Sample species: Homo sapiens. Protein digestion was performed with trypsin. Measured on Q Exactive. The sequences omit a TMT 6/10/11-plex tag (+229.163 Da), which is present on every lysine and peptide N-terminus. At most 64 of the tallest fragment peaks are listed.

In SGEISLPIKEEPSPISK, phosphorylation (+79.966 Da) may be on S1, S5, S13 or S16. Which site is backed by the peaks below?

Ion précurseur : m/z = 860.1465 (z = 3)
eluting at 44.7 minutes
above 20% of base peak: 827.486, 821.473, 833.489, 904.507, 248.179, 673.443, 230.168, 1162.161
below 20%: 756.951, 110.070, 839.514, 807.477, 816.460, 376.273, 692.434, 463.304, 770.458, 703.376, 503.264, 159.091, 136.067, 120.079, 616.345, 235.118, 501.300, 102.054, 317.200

The modification resides on S13; written in full, SGEISLPIKEEPS(ph)PISK. A fit to y2 at 463.304 and y4 at 673.443 is obtained with S13 and not with S16. b10(2+) at 756.951, b6 at 816.460 and b11(2+) at 821.473 can be explained by S13 but not by S5. The ion evidence from b10(2+) at 756.951, b6 at 816.460 and b11(2+) at 821.473 matches a modified S13 and not a modification on S1.

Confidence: 99%
Fragment matches: 102.05 imm. E, 230.17 whole tag, 317.20 b1, 376.27 y1, 463.30 y2, 503.26 b3, 616.35 b4, 673.44 y4, 692.43 b9(2+), 703.38 b5, 756.95 b10(2+), 816.46 b6, 821.47 b11(2+), 827.49 precursor-H3PO4(3+), 839.51 y6-H3PO4, 904.51 b13-H3PO4(2+)